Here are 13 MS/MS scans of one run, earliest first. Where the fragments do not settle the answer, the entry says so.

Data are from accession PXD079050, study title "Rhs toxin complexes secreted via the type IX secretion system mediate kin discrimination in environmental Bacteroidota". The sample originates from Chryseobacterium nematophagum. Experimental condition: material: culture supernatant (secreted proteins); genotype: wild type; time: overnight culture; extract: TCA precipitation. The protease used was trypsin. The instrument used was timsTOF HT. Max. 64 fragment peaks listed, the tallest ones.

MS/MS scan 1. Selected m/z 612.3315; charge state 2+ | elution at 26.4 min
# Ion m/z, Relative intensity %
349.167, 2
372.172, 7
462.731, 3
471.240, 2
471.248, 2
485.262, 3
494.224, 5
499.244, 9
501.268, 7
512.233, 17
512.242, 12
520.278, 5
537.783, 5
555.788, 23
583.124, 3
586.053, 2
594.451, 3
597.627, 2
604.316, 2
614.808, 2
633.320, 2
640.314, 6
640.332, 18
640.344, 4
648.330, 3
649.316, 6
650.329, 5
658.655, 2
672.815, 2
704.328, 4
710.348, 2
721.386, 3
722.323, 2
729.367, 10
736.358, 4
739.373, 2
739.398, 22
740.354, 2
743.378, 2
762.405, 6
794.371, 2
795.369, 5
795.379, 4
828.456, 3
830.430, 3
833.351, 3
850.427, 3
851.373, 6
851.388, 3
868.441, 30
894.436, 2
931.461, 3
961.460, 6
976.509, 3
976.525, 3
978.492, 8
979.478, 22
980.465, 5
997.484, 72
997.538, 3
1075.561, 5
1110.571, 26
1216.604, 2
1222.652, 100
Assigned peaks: 349.167 = y3+ +SDK, 512.233 = y4+ +Y, 640.332 = y5+ +K, 739.398 = y6+ +V, 868.441 = y7+ +E, 997.484 = y8+ +E, 499.244 = y8++, 1110.571 = y9+ +L, 555.788 = y9++, 485.262 = b4+, 494.224 = y4-H2O+, 721.386 = y6-H2O+, 850.427 = y7-H2O+, 979.478 = y8-H2O+, 980.465 = y8-NH3+, 471.248 = LEEV internal, 520.278 = EVKY internal
Interpretation: ILEEVKYSDK, confident, 99%
PTMs: none
Molecular formula: C55H90N12O19
Theoretical neutral mass: 1222.6445 Da
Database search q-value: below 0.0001

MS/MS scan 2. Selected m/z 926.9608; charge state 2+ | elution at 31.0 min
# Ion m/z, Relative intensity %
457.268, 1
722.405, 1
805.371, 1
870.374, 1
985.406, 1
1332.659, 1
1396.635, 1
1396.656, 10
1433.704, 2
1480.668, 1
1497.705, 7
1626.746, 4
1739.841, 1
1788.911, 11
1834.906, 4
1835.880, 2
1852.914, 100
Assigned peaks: 870.374 = y7+, 985.406 = y8+ +D, 1396.656 = y12+, 1497.705 = y13+ +T, 1626.746 = y14+ +E, 1739.841 = y15+ +I, 457.268 = b4+, 1332.659 = y12-CH4SO+, 1433.704 = y13-CH4SO+, 1480.668 = y13-NH3+, 805.371 = y14-NH3++, 722.405 = b7-H2O+, 1852.914 = prec+
Interpretation: LIETPSVKDEM[+15.9949]NGTFR, probable, 90%
PTMs: oxidation on M11
Molecular formula: C79H129N21O28S
Theoretical neutral mass: 1851.9037 Da
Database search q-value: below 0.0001

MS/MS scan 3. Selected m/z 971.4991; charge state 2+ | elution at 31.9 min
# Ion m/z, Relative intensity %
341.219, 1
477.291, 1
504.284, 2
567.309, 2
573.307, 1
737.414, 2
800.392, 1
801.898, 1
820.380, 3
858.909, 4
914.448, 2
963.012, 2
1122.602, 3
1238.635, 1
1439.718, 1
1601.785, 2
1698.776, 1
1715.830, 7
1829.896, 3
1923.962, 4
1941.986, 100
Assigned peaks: 567.309 = y4+, 737.414 = y6+ +GL, 1122.602 = y10+, 1601.785 = y14+, 1715.830 = y15+ +N, 341.219 = b3+ +IIN, 504.284 = b4+ +Y, 820.380 = b7+ +SND, 1698.776 = y15-NH3+, 573.307 = b5-H2O+, 1941.986 = prec+
Interpretation: IINYSNDGTQVGLKEYK, probable, 90%
PTMs: none
Molecular formula: C86H136N22O29
Theoretical neutral mass: 1940.9844 Da
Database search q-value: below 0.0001

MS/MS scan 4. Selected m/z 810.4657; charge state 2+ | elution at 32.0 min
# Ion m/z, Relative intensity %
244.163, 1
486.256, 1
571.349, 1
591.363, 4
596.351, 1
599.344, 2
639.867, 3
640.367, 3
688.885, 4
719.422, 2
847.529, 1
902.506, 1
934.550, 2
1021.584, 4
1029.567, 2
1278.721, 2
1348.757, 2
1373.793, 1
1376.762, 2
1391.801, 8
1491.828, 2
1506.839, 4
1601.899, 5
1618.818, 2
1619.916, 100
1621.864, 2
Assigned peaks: 244.163 = y2+ +PK, 591.363 = y5+ +PLH, 719.422 = y6+ +Q, 847.529 = y7+ +K, 934.550 = y8+ +S, 1021.584 = y9+ +S, 596.351 = y11++ +GL, 1278.721 = y12+ +S, 639.867 = y12++, 1391.801 = y13+ +I, 1506.839 = y14+ +D, 486.256 = b5+, 599.344 = b6+ +L, 1029.567 = b10+, 1376.762 = b13+ +PLH, 688.885 = b13++, 1373.793 = y13-H2O+, 571.349 = a6+, 1348.757 = a13+, 1619.916 = prec+, 640.367 = y12++ 13C
Interpretation: IDISGLSSKQPLHPK, confident, 99%
PTMs: none
Molecular formula: C72H122N20O22
Theoretical neutral mass: 1618.9043 Da
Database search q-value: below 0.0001

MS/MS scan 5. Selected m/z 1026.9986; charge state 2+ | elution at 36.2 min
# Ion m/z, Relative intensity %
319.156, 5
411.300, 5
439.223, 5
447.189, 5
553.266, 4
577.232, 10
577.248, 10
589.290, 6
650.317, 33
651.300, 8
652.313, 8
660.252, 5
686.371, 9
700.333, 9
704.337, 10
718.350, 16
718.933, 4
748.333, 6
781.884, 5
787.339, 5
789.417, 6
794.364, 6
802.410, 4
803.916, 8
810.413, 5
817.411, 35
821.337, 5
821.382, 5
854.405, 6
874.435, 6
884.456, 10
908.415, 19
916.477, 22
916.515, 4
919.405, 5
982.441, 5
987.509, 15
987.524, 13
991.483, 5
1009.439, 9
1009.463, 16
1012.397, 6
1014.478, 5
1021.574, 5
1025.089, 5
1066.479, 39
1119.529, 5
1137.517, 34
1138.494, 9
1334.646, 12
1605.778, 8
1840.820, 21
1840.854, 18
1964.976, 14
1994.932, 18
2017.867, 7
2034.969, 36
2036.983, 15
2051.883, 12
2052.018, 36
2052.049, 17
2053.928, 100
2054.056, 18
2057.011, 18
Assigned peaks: 439.223 = y3+ +YEK, 553.266 = y4+ +N, 650.317 = y5+ +P, 821.382 = y7+ +GN, 908.415 = y8+ +S, 1009.463 = y9+ +T, 1066.479 = y10+ +G, 1137.517 = y11+ +A, 1840.854 = y18+, 589.290 = b6+, 718.350 = b7+ +E, 817.411 = b8+ +V, 916.477 = b9+ +V, 987.524 = b10+ +A, 700.333 = b7-H2O+, 789.417 = a8+
Interpretation: VIMSGTEVVAGTSGNPNYEK, confident, 99%
PTMs: none
Molecular formula: C87H141N23O32S
Theoretical neutral mass: 2051.9834 Da
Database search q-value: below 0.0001

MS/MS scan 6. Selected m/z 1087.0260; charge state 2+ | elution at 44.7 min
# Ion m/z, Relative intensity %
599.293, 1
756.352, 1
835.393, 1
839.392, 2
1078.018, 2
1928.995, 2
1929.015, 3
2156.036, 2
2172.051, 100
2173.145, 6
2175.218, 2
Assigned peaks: 839.392 = b7+, 1078.018 = prec-H2O++
Interpretation: HETKLDDYLNTGDLTFYK, possible, 60%

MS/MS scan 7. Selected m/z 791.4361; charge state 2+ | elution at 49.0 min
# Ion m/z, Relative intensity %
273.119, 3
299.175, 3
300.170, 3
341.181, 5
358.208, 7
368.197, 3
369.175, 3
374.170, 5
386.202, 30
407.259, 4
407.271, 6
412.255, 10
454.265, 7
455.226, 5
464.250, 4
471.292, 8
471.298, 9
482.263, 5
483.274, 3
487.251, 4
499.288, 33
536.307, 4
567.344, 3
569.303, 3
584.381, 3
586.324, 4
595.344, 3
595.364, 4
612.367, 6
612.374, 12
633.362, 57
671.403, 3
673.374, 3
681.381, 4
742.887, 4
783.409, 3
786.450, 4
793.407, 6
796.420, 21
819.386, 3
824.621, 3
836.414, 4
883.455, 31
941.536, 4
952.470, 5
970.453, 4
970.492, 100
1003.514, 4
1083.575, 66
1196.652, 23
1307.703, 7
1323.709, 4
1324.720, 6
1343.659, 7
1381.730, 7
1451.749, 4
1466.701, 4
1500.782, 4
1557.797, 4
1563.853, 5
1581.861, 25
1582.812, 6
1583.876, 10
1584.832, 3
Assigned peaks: 407.259 = y3+ +FIK, 536.307 = y4+ +E, 633.362 = y5+ +P, 796.420 = y6+ +Y, 883.455 = y7+ +S, 970.492 = y8+ +S, 1083.575 = y9+ +L, 1196.652 = y10+ +L, 1324.720 = y11+ +Q, 1381.730 = y12+ +G, 386.202 = b4+, 499.288 = b5+ +L, 612.374 = b6+ +L, 786.450 = b8+ +SS, 952.470 = y8-H2O+, 1307.703 = y11-NH3+, 1451.749 = y13-NH3+, 368.197 = b4-H2O+, 369.175 = b4-NH3+, 482.263 = b5-NH3+, 595.344 = b6-NH3+, 681.381 = b7-H2O+, 358.208 = a4+, 471.292 = a5+, 1581.861 = prec+, 273.119 = SGQ internal, 374.170 = PEF internal, 412.255 = GQLL internal
Interpretation: ISGQLLSSYPEFIK, confident, 99%
PTMs: none
Molecular formula: C74H116N16O22
Theoretical neutral mass: 1580.8450 Da
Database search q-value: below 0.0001

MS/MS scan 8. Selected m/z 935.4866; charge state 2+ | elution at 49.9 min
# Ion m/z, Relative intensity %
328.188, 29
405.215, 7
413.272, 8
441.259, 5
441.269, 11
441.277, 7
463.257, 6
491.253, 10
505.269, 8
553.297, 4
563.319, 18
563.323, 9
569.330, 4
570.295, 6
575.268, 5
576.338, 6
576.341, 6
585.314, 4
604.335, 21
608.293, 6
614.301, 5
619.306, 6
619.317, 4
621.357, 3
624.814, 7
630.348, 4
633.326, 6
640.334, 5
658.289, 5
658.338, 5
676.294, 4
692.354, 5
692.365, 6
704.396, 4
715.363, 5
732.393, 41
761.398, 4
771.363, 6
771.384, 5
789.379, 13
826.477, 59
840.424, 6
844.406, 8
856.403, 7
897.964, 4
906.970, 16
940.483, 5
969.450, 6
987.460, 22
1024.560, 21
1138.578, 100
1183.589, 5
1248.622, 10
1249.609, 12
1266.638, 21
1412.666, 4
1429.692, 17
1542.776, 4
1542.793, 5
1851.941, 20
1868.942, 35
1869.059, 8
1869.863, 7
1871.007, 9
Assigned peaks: 563.319 = y5+, 692.365 = y6+ +E, 940.483 = y8+ +TF, 1138.578 = y10+ +PT, 1266.638 = y11+ +Q, 1429.692 = y12+ +Y, 715.363 = y12++, 1542.776 = y13+ +I, 328.188 = b3+ +IDV, 441.269 = b4+ +I, 604.335 = b5+ +Y, 732.393 = b6+ +Q, 1248.622 = y11-H2O+, 1249.609 = y11-NH3+, 624.814 = y11-H2O++, 1412.666 = y12-NH3+, 576.341 = a5+, 704.396 = a6+, 405.215 = IYQ internal, 491.253 = DVIY internal
Interpretation: IDVIYQPTTFEPTAFK, probable, 90%
PTMs: none
Molecular formula: C89H132N18O26
Theoretical neutral mass: 1868.9560 Da
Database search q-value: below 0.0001

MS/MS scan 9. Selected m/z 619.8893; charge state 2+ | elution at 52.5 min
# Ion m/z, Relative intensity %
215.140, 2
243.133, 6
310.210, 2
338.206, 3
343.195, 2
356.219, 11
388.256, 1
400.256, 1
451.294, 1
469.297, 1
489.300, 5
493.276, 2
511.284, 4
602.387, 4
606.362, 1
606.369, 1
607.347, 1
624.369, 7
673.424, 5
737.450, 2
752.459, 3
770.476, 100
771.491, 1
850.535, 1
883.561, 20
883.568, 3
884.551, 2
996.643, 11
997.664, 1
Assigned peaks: 388.256 = y3+ +QIK, 489.300 = y4+ +T, 602.387 = y5+ +L, 673.424 = y6+ +A, 770.476 = y7+ +P, 883.561 = y8+ +L, 996.643 = y9+ +I, 243.133 = b2+ +EL, 356.219 = b3+ +I, 469.297 = b4+ +L, 752.459 = y7-H2O+, 338.206 = b3-H2O+, 451.294 = b4-H2O+, 215.140 = a2+, 343.195 = LTQ internal, 511.284 = PALTQ internal, 624.369 = PALTQI internal
Interpretation: ELILPALTQIK, confident, 99%
PTMs: none
Molecular formula: C58H103N13O16
Theoretical neutral mass: 1237.7646 Da
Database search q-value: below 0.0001

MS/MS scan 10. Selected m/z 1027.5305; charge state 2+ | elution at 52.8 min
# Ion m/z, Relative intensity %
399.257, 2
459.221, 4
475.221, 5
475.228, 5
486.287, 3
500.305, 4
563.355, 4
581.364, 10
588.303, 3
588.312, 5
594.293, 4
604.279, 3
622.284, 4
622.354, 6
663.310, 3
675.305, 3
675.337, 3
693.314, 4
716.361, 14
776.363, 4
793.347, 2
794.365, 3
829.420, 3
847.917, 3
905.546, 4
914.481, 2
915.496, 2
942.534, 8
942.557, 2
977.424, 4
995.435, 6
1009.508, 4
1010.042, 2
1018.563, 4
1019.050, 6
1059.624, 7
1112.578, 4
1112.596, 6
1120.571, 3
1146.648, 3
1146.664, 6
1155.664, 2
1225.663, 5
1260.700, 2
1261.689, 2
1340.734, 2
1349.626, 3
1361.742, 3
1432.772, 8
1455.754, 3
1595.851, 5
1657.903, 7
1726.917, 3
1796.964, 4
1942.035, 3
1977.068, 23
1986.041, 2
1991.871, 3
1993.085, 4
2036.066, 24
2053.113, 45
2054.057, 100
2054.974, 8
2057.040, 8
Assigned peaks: 622.354 = y5+, 905.546 = y8+ +GLI, 1059.624 = y10+ +PG, 1146.648 = y11+ +S, 1260.700 = y12+ +N, 1361.742 = y13+ +T, 1432.772 = y14+ +A, 1595.851 = y15+ +Y, 459.221 = b6+, 622.284 = b7+ +Y, 693.314 = b8+ +A, 794.365 = b9+ +T, 995.435 = b11+ +NS, 604.279 = b7-H2O+, 675.305 = b8-H2O+, 776.363 = b9-H2O+, 977.424 = b11-H2O+, 2054.057 = prec+
Interpretation: GGSGSIYATNSPGGLINFITK, probable, 90%
PTMs: none
Molecular formula: C91H144N24O30
Theoretical neutral mass: 2053.0480 Da
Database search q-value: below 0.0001

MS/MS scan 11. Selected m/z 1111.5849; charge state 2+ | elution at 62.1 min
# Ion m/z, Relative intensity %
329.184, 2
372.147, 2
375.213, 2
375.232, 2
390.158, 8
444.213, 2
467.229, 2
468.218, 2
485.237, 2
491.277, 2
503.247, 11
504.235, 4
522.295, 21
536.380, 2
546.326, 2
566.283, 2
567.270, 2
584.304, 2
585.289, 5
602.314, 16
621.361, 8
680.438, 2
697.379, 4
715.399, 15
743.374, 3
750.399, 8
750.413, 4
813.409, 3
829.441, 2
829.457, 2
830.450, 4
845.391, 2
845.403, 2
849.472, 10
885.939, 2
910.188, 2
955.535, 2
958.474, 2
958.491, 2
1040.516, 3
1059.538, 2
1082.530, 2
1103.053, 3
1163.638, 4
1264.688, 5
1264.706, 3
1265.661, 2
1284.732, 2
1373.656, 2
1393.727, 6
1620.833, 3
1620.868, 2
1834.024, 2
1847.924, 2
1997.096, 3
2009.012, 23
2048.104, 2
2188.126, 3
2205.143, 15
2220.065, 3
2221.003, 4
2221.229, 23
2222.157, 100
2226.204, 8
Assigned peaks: 522.295 = y4+, 621.361 = y5+ +V, 750.399 = y6+ +E, 849.472 = y7+ +V, 1163.638 = y10+ +TNV, 1264.688 = y11+ +T, 1393.727 = y12+ +E, 1620.833 = y14+ +LN, 2048.104 = y18+, 390.158 = b4+, 503.247 = b5+ +I, 602.314 = b6+ +V, 715.399 = b7+ +L, 829.441 = b8+ +N, 958.491 = b9+ +E, 1059.538 = b10+ +T, 1847.924 = b17+, 372.147 = b4-H2O+, 485.237 = b5-H2O+, 584.304 = b6-H2O+, 585.289 = b6-NH3+, 697.379 = b7-H2O+, 1103.053 = prec-NH3++, 2222.157 = prec+, 329.184 = SQI internal
Interpretation: SSSQIVLNETTNVVEVFIDK, confident, 99%
PTMs: none
Molecular formula: C97H160N24O35
Theoretical neutral mass: 2221.1478 Da
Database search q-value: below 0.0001

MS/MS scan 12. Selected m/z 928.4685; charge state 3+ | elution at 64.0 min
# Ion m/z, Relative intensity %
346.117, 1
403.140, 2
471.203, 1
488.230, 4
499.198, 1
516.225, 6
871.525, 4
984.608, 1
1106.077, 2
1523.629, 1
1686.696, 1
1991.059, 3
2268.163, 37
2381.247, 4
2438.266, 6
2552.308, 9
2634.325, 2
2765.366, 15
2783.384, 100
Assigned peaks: 871.525 = y8+, 984.608 = y9+ +L, 1991.059 = y17+, 1106.077 = y19++ +GY, 2268.163 = y20+ +G, 2381.247 = y21+ +I, 2438.266 = y22+ +G, 2552.308 = y23+ +N, 346.117 = b3+ +C[+57.0215]AN, 403.140 = b4+ +G, 516.225 = b5+ +I, 1523.629 = b14+, 1686.696 = b15+ +Y, 499.198 = b5-NH3+, 488.230 = a5+, 2783.384 = prec+
Interpretation: C[+57.0215]ANGIGGYC[+57.0215]DNVLEYLLPDKLLGTK, probable, 90%
PTMs: carbamidomethylation on C1 and carbamidomethylation on C9
Molecular formula: C122H195N31O39S2
Theoretical neutral mass: 2782.3670 Da
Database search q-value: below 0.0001

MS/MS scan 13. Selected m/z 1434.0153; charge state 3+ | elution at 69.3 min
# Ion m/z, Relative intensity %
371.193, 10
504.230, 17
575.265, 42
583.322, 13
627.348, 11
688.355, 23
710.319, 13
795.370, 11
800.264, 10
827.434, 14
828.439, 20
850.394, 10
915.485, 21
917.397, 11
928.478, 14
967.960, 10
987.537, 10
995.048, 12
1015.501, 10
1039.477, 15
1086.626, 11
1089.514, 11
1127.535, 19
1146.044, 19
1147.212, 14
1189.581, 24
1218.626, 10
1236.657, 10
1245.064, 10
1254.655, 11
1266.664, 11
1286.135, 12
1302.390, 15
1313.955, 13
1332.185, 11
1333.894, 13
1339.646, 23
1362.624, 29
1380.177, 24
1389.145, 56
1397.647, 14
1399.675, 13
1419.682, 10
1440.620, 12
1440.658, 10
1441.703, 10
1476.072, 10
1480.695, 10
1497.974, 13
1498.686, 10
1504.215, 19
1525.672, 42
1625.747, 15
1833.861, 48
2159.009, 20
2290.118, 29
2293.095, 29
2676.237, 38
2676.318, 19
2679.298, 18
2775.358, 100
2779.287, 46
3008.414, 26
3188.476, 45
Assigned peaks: 504.230 = y5+, 575.265 = y6+ +A, 688.355 = y7+ +I, 915.485 = y9+ +NI, 1525.672 = y14+, 1362.624 = b10+, 1039.477 = b17++, 2290.118 = b19+ +VI, 2676.318 = b23+, 2775.358 = b24+ +V, 1504.215 = b26++ +TM, 2293.095 = y22-NH3+, 2159.009 = b18-H2O+, 371.193 = IAGE internal
Interpretation: RPC[+57.0215]FIYYQAYPEMITGSVISDAIVTMC[+57.0215]SMNIIAGELDA, probable, 90%
PTMs: carbamidomethylation on C3 and carbamidomethylation on C27
Molecular formula: C189H295N45O59S5
Theoretical neutral mass: 4299.0070 Da
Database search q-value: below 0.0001